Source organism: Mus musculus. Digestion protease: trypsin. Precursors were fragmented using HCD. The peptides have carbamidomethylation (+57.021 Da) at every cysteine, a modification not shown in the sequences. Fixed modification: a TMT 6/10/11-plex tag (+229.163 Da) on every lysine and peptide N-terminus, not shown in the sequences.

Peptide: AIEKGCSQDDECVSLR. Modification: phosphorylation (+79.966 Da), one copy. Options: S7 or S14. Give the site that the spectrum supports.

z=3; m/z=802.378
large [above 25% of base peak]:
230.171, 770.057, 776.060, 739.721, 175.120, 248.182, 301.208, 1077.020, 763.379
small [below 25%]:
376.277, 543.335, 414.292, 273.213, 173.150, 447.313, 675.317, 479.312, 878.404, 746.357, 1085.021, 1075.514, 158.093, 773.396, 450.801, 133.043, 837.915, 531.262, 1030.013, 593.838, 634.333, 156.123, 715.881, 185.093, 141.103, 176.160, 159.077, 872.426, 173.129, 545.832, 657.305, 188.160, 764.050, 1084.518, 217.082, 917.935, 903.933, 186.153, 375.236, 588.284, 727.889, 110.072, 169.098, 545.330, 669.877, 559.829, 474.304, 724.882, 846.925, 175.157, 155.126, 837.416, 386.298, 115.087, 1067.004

Fits S7, not S14: y5 at 634.333, y6 at 763.379 and y7 at 878.404. The modification is located at S7, i.e. AIEKGCS[Phospho]QDDECVSLR.

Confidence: very strong
Annotated peaks:
mz,ion
175.120,y1
375.236,y3
474.304,y4
634.333,y5
763.379,y6
878.404,y7
301.208,b1
414.292,b2
543.335,b3
450.801,b4++
479.312,b5++
158.093,y1-NH3
746.357,y6-NH3
593.838,b7-H3PO4++
837.416,b11-H3PO4++
273.213,a1
386.298,a2
133.043,immonium C(cam)
230.171,cleaved tag
837.915,b11-H3PO4++ isotope